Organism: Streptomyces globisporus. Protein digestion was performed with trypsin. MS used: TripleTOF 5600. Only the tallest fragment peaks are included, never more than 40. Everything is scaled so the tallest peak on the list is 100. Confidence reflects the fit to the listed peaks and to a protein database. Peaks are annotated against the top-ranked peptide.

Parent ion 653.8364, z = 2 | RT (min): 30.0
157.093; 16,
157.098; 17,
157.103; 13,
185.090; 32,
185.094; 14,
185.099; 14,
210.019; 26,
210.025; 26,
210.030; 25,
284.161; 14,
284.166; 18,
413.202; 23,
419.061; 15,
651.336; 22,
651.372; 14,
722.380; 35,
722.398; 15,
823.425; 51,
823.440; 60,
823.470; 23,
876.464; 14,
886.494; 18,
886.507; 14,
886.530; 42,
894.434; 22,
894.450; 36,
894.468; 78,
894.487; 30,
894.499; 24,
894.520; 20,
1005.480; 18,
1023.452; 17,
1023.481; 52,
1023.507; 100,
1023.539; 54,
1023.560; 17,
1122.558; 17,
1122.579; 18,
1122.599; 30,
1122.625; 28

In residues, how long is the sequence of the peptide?
The peptide is 12 residues long.

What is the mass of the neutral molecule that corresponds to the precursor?
Evaluating 2 × (m/z − 1.00728) gives 1305.658 Da.

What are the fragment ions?
m/z 651.336: y5
m/z 722.380: y6
m/z 823.425: y7
m/z 894.468: y8
m/z 1023.507: y9
m/z 1122.579: y10
m/z 185.094: b2
m/z 284.161: b3
m/z 413.202: b4
m/z 876.464: y8-H2O
m/z 1005.480: y9-H2O
m/z 157.098: a2

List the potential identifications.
{"SPVEATAFSLER": 0.99}